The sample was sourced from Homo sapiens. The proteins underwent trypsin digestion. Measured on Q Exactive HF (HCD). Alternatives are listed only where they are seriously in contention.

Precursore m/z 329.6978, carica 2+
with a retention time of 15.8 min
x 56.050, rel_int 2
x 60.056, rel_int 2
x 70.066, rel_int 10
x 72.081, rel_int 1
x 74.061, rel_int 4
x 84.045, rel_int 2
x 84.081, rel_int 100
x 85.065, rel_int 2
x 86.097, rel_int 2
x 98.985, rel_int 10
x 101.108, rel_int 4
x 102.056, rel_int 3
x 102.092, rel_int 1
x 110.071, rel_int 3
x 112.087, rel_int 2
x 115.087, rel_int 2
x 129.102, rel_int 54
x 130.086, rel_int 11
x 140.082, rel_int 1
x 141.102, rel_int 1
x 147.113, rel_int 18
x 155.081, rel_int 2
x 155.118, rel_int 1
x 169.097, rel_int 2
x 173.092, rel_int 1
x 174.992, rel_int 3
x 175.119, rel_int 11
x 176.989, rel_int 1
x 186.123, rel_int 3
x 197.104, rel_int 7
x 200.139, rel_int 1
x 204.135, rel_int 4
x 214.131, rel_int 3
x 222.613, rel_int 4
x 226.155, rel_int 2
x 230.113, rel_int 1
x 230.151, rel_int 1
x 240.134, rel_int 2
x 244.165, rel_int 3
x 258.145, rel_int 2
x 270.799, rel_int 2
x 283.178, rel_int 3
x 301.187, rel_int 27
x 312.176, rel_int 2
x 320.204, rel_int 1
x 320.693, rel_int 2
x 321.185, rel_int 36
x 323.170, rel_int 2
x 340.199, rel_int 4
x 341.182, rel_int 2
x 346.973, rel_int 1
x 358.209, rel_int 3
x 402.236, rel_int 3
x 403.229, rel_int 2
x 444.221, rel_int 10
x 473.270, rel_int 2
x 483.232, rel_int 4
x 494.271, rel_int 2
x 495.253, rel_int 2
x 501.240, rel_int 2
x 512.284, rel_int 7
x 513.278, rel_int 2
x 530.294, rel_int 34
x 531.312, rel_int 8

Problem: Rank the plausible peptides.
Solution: KGATPGK
Confidence: 0.99

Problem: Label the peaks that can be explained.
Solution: 70.066 immonium P; 74.061 immonium T; 84.081 immonium K-NH3; 101.108 a1; 129.102 y1-H2O; 130.086 y1-NH3; 147.113 y1; 169.097 b2-NH3; 186.123 b2; 204.135 y2; 230.113 internal GAT; 240.134 b3-NH3; 283.178 y3-H2O; 301.187 y3; 320.693 precursor-H2O++; 321.185 precursor-NH3++; 340.199 b4-H2O; 341.182 b4-NH3; 358.209 b4; 402.236 y4; 473.270 y5; 494.271 b6-H2O; 495.253 b6-NH3; 512.284 b6; 530.294 y6

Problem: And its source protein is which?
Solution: Nucleolin (NCL, P19338), residues 110 to 116.